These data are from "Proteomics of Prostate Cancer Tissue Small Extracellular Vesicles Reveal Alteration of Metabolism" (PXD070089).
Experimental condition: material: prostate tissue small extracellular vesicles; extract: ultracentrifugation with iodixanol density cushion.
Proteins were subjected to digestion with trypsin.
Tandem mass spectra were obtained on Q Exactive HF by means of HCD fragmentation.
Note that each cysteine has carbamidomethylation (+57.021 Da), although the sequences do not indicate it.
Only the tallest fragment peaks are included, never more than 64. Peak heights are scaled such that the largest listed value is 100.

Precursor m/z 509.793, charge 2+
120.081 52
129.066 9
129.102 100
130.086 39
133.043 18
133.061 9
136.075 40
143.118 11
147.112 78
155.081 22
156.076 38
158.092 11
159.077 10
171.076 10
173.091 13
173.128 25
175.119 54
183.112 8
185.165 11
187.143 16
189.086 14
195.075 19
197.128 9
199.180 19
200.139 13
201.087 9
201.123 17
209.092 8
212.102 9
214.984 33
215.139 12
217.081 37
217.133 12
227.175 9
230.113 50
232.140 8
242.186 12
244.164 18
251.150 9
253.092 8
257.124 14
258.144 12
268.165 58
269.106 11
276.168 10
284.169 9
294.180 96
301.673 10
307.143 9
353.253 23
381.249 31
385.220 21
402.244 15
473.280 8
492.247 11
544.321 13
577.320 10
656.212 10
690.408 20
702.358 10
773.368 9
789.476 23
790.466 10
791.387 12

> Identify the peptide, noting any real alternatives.
- TQVIETTVK, probability 98%

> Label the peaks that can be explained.
129.102 -> y1-H2O | 147.112 -> y1 | 230.113 -> b2 | 130.086 -> y1-NH3 | 789.476 -> y7 | 690.408 -> y6 | 577.320 -> y5 | 212.102 -> b2-H2O

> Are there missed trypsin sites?
No missed cleavages.

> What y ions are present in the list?
y1, y5, y6 and y7.

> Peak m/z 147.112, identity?
m/z: 147.112 | Ion: y1 | Description: the last residue (K), charge 1+

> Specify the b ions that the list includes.
b2.